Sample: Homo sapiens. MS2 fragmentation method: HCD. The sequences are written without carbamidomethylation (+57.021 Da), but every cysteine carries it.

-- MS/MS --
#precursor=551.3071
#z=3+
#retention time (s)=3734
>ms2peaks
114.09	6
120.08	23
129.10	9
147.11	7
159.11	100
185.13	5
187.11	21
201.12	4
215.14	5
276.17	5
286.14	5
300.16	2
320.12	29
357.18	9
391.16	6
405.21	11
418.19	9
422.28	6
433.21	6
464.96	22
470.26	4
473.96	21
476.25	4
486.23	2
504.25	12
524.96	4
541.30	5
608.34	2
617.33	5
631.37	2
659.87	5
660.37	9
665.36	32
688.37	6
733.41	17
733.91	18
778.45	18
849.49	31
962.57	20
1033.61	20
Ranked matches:
1) SVFGDIALAIGGEFKK (0.99)
Mods: none; Formula: C77H122N18O22; Calculated monoisotopic mass: 1650.8981 Da; Protein match: Importin subunit beta-1 (KPNB1, Q14974); Protein positions: 715-730; Taxon: Homo sapiens; Order taken from the database: S1-V2, D5-I6, G12-E13, F14-K15
Matched peaks: F immonium = 120.08 | y1-H2O = 129.10 | y1 = 147.11 | a2 = 159.11 | int. IA = 185.13 | b2 = 187.11 | int. FK = 276.17 | int. GDI = 286.14 | int. DIA = 300.16 | int. FGD = 320.12 | int. GDIA = 357.18 | int. GGEF = 391.16 | int. EFK = 405.21 | y3 = 422.28 | int. FGDI = 433.21 | y5 = 608.34 | y12^2 = 631.37 | y13^2 = 659.87 | y6 = 665.36 | y14^2 = 733.41 | y14^2+i = 733.91 | y7 = 778.45 | y8 = 849.49 | y9 = 962.57 | y10 = 1033.61